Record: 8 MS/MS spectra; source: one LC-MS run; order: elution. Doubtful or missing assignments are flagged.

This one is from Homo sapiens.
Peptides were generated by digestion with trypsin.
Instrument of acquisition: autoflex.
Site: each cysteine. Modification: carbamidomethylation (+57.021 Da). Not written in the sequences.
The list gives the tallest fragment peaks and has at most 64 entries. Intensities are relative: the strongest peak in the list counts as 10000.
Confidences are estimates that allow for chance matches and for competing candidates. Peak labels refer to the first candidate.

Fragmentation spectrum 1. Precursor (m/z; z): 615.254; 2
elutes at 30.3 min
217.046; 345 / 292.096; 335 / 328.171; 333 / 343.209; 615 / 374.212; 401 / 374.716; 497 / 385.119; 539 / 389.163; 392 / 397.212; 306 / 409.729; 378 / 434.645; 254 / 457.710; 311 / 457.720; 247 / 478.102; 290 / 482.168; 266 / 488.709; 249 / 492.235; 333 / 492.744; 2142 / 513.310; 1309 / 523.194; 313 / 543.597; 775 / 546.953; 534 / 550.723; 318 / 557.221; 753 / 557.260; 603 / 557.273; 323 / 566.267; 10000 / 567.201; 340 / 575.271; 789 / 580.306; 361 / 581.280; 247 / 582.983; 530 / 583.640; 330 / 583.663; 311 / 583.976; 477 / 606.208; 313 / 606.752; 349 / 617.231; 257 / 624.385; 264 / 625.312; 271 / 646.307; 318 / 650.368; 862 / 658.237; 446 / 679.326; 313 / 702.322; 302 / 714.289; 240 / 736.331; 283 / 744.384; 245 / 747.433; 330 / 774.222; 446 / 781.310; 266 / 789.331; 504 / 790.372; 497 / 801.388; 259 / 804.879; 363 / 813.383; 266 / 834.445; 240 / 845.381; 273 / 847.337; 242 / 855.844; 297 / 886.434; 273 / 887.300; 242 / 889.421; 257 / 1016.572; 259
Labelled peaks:
385.119	y3 +S[+79.9663]AQ
482.168	y4 +P
845.381	b8
650.368	b7-98
374.212	b8-98(2+)
457.710	b9-98(2+)
566.267	parent-98(2+)
Candidates:
1) T[+79.9663]APAKQAPS[+79.9663]AQ - probable
Monoisotopic mass: 1228.4890 Da
Bond coverage: 2 of 10
Taxon: Homo sapiens

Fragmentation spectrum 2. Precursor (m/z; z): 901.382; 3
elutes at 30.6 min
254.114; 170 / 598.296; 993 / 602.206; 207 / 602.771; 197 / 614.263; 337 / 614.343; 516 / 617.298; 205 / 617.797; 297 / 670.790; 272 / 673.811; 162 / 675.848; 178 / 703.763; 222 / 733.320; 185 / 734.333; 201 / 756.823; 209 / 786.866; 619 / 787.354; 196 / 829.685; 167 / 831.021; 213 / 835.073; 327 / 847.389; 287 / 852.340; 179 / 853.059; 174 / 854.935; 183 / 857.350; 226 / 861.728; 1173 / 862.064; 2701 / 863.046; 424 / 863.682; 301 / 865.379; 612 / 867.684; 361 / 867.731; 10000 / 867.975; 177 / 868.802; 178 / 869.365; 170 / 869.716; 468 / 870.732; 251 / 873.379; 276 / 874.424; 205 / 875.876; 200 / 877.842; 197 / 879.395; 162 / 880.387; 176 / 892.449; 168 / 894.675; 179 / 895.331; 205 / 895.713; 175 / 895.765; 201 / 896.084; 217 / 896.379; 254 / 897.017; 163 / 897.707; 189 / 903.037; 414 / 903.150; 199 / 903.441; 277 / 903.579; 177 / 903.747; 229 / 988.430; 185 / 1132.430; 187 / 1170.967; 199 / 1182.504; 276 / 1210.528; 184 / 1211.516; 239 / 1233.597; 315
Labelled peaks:
873.379	y7
598.296	y10(2+) +PPK
614.263	b6
857.350	b8 +NE
1132.430	b11 +GM[+15.9949]A
874.424	y16-98(2+)
895.713	parent-17(3+)
Candidates:
1) DPAGCLNEGM[+15.9949]APPT[+79.9663]PPKNPEEEQK - uncertain

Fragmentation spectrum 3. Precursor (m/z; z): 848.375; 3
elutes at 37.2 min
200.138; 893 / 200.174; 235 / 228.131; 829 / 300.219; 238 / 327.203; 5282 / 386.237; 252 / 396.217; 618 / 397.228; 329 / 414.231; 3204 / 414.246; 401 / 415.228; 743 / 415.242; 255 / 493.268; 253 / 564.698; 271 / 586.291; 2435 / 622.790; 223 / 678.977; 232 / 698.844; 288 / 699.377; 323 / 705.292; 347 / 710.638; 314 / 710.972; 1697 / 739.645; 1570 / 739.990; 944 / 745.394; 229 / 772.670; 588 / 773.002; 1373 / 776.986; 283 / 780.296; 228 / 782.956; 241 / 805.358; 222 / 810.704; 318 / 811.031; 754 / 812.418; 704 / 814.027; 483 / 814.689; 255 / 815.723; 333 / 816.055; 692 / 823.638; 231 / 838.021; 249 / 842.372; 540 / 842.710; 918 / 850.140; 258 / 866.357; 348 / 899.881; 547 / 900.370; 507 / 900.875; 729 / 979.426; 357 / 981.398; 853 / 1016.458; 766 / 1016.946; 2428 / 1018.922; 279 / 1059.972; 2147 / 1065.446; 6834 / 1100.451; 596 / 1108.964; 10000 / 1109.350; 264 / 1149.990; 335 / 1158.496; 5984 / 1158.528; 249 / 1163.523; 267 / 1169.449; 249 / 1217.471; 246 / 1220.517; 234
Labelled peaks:
586.291	y6
699.377	y7 +I
899.881	y15(2+)
981.398	y16(2+) +Y
1065.446	y18(2+) +PA
1108.964	y19(2+) +S
739.645	y19(3+)
1158.496	y20(2+) +V
772.670	y20(3+)
228.131	b2 +NL
327.203	b3 +V
414.231	b4 +S
745.394	b7 +PAY
979.426	b16(2+)
1016.458	y18-98(2+)
1059.972	y19-98(2+)
1100.451	y19-17(2+)
1149.990	y20-17(2+)
396.217	b4-18
493.268	b5-18
200.138	a2
386.237	a4
815.723	parent-98(3+)
842.372	parent-18(3+)
842.710	parent-17(3+)
773.002	y20(3+) 13C
816.055	parent-98(3+) 13C
Candidates:
1) NLVSPAYCTQES[+79.9663]REEIPGGEAR - favoured
2) NLVSPAYCT[+79.9663]QESREEIPGGEAR - outside chance
Taxon: Homo sapiens

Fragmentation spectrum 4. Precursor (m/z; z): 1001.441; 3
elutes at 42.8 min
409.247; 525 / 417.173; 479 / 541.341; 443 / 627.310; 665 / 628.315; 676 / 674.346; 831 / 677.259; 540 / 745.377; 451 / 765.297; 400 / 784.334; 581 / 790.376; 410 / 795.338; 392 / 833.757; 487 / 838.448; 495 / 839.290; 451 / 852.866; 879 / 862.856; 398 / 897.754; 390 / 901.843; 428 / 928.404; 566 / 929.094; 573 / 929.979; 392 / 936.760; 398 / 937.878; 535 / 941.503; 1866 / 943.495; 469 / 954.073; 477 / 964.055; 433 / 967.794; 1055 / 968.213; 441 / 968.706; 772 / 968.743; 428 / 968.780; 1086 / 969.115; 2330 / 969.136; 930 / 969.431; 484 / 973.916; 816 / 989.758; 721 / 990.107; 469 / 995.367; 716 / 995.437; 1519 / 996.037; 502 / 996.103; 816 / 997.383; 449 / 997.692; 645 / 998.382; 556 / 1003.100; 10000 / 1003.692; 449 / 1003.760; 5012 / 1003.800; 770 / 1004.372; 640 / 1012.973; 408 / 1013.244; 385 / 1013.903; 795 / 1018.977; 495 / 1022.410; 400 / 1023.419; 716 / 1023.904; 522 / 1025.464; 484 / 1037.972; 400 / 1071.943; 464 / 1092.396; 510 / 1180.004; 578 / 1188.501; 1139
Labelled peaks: none made
Candidates: no peptide assigned

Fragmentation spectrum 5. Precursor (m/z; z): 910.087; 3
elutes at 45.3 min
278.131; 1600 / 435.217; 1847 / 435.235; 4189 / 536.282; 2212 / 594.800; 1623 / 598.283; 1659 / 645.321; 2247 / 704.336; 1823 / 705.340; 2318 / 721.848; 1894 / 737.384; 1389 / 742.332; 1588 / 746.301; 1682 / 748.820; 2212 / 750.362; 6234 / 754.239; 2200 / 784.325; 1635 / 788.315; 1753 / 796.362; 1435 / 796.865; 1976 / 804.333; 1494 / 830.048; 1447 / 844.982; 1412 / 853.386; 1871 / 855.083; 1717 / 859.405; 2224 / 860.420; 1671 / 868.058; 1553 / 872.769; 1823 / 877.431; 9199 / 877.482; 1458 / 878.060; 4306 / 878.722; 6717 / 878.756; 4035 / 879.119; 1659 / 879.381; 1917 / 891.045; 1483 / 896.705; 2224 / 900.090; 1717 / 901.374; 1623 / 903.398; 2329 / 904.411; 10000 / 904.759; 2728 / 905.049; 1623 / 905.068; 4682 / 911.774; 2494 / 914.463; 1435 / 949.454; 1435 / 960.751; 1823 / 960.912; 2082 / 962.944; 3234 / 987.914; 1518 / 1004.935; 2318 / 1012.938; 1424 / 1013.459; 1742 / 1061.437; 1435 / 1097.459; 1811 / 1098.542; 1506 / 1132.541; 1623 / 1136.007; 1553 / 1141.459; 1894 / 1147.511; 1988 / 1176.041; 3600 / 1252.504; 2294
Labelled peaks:
435.235	y3 +PYR
536.282	y4 +T
750.362	y12(2+)
704.336	b7
1147.511	b21(2+)
705.340	y5-17
877.431	parent-98(3+)
904.411	parent-17(3+)
Candidates:
1) GPSHPLDLGTSS[+79.9663]PNTSQIHWTPYR - outside chance
2) GPSHPLDLGTS[+79.9663]SPNTSQIHWTPYR - outside chance
3) GPSHPLDLGTSSPNTS[+79.9663]QIHWTPYR - outside chance

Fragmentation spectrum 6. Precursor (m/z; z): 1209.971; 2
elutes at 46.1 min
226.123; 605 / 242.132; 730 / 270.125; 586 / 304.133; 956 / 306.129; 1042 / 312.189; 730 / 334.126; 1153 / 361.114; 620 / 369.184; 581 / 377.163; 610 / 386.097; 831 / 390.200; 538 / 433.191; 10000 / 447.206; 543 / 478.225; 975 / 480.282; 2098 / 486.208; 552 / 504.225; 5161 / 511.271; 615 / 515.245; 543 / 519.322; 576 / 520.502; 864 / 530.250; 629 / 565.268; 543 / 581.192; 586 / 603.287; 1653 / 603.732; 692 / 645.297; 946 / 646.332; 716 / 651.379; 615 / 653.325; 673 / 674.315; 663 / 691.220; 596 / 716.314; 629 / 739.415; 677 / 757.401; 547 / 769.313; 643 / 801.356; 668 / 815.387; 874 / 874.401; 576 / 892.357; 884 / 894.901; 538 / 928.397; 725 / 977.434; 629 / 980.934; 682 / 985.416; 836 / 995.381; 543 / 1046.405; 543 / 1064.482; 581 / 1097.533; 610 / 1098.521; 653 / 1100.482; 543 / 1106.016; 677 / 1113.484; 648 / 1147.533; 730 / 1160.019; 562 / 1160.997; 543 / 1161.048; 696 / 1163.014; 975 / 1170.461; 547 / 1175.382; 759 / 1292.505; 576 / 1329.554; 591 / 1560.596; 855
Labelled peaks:
390.200	y3 +TNR
892.357	y7
334.126	b2 +M[+15.9949]W
433.191	b3 +V
504.225	b4 +A
603.287	b5 +V
1560.596	y13-98
270.125	b2-64
486.208	b4-18
977.434	b9-18
1064.482	b10-98
306.129	a2
1160.997	parent-98(2+)
Candidates:
1) M[+15.9949]WVAVASAYS[+79.9663]YSDDEEETNR - uncertain
2) M[+15.9949]WVAVASAYSYS[+79.9663]DDEEETNR - outside chance
Taxon: Homo sapiens

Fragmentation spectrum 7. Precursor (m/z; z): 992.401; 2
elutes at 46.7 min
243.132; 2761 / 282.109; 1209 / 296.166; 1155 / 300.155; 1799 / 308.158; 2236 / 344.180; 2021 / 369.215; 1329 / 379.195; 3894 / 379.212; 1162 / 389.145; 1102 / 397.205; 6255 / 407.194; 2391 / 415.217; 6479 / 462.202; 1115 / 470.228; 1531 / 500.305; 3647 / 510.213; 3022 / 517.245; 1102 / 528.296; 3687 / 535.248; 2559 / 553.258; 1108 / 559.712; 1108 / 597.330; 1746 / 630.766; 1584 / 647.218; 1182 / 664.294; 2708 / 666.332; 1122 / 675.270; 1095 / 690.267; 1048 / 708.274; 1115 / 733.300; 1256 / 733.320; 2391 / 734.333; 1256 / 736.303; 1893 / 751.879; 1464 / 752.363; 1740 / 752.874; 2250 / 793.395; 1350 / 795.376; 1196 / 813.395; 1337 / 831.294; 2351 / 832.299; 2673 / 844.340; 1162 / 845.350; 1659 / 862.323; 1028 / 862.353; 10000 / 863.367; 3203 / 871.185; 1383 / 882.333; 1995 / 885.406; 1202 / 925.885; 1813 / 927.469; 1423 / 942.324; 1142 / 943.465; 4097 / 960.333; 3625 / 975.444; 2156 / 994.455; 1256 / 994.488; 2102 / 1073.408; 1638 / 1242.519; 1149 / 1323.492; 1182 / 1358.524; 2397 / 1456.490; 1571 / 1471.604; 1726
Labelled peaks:
407.194	y3 +EMK
535.248	y4 +Q
664.294	y5 +E
831.294	y6 +S[+79.9663]
960.333	y7 +E
1073.408	y8 +I
1456.490	y11 +S[+79.9663]SE
243.132	b2 +EI
344.180	b3 +T
415.217	b4 +A
528.296	b5 +L
517.245	y4-18
733.320	y6-98
862.353	y7-98
942.324	y7-18
975.444	y8-98
1358.524	y11-98
1471.604	y12-98
736.303	y12-98(2+)
862.323	y14-18(2+)
397.205	b4-18
813.395	b8-98
500.305	a5
389.145	QEM internal
Candidates:
1) EITALS[+79.9663]SEIES[+79.9663]EQEMK - probable
2) EITALSS[+79.9663]EIES[+79.9663]EQEMK - outside chance
Monoisotopic mass: 1982.7833 Da
Bond coverage: 10 of 15
Taxon: Homo sapiens

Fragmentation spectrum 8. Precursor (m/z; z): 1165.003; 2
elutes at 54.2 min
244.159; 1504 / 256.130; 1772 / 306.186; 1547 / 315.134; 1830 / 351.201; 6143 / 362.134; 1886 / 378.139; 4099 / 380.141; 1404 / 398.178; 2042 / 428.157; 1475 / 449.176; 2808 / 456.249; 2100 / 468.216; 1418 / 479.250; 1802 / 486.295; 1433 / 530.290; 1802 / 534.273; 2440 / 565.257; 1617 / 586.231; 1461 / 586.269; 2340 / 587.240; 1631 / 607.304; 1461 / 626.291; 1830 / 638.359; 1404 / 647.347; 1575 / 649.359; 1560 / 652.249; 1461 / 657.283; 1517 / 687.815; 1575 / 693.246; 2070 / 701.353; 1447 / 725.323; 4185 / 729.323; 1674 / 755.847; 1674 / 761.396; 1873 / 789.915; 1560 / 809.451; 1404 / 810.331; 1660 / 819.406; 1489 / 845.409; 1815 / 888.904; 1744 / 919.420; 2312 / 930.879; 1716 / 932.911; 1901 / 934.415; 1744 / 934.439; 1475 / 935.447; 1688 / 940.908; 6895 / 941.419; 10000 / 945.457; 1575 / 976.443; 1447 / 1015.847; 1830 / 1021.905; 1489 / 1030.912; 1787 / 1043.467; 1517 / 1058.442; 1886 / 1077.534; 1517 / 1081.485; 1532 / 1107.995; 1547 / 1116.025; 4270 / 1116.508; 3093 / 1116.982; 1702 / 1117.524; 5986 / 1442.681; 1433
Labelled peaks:
534.273	y6
647.347	y7 +L
819.406	y9 +GD
934.439	y10 +D
1081.485	y11 +F
755.847	y16(2+)
940.908	y20(2+)
976.443	y21(2+) +A
378.139	b3 +S[+79.9663]PL
449.176	b4 +A
351.201	b4-98
1116.025	parent-98(2+)
256.130	APS internal
935.447	y10 13C
Candidates:
1) S[+79.9663]PLAPSEGAGSDVFDGDLGMGAAK - probable
Monoisotopic mass: 2327.9981 Da
Bond coverage: 8 of 23
Taxon: Homo sapiens